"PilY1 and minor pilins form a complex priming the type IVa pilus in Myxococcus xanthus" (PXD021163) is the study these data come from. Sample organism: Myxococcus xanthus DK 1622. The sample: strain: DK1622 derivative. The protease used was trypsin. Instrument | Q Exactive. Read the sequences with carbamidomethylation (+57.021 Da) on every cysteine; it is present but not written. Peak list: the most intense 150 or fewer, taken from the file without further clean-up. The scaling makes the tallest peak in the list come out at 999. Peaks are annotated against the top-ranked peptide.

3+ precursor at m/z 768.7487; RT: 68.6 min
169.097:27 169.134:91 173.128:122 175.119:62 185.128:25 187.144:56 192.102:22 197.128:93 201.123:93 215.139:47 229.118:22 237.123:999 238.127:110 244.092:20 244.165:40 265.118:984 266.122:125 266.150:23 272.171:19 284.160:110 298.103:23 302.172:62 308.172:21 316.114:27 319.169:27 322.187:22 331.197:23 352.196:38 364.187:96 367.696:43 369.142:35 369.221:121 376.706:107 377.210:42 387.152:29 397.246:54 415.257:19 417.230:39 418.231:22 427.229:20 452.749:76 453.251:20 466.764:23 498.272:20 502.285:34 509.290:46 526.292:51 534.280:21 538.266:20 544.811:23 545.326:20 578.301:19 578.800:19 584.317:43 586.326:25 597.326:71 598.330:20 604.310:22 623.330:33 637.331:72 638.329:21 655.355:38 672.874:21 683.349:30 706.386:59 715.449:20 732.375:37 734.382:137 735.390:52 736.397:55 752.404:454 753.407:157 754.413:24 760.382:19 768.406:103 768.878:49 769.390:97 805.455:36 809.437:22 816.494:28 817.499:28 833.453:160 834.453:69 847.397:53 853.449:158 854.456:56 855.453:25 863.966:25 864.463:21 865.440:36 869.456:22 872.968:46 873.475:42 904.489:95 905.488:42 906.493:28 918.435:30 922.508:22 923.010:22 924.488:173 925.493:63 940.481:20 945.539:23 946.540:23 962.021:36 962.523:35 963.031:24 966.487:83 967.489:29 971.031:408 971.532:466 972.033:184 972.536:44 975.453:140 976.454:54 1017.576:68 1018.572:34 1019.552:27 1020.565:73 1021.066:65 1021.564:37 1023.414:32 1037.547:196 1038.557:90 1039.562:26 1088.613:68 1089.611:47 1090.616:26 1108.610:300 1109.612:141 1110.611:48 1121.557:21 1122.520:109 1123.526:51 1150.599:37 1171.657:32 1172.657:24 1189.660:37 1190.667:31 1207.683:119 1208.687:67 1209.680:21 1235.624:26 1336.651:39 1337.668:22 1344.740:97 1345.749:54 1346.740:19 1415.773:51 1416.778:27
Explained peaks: 175.119 [y1], 272.171 [y2], 369.221 [y3], 584.317 [y5], 655.355 [y6], 752.404 [y7], 376.706 [y7++], 853.449 [y8], 427.229 [y8++], 924.488 [y9], 1108.610 [y11], 1207.683 [y12], 1344.740 [y13], 672.874 [y13++], 1415.773 [y14], 872.968 [y17++], 922.508 [y18++], 971.031 [y19++], 1020.565 [y20++], 265.118 [b2], 364.187 [b3], 904.489 [b18++], 352.196 [y3-NH3], 367.696 [y7-H2O++], 1019.552 [y10-H2O], 1189.660 [y12-H2O], 863.966 [y17-H2O++], 962.021 [y19-H2O++], 237.123 [a2], 169.097 [PA internal], 169.134 [VP-CO internal], 173.128 [SL-CO internal], 185.128 [AL internal], 197.128 [VP internal], 201.123 [SL internal], 266.150 [PVS-H2O internal], 284.160 [PVS internal], 308.172 [AHV internal], 397.246 [PVSL internal], 597.326 [PVSLEA internal], 238.127 [a2 13C], 266.122 [b2 13C], 377.210 [y7++ 13C], 598.330 [PVSLEA internal 13C], 753.407 [y7 13C], 754.413 [y7 13C2], 854.456 [y8 13C], 855.453 [y8 13C2], 864.463 [y17-H2O++ 13C], 873.475 [y17++ 13C], 923.010 [y18++ 13C], 925.493 [y9 13C], 962.523 [y19-H2O++ 13C], 963.031 [y19-H2O++ 13C2], 971.532 [y19++ 13C], 972.033 [y19++ 13C2], 972.536 [y19++ 13C3], 1021.066 [y20++ 13C], 1021.564 [y20++ 13C2], 1109.612 [y11 13C], 1110.611 [y11 13C2], 1190.667 [y12-H2O 13C], 1208.687 [y12 13C], 1209.680 [y12 13C2], 1345.749 [y13 13C], 1416.778 [y14 13C]
Sequence: TYVPVSLEAHVALATPASQPPR
Match confidence: 0.99
Lower-ranked matches: none in contention
PTMs: none
Theoretical neutral mass: 2303.2274 Da
Mass error: -1.3 ppm
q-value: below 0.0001
Order not shown by the fragments: T1-Y2, S6-E8, A12-L13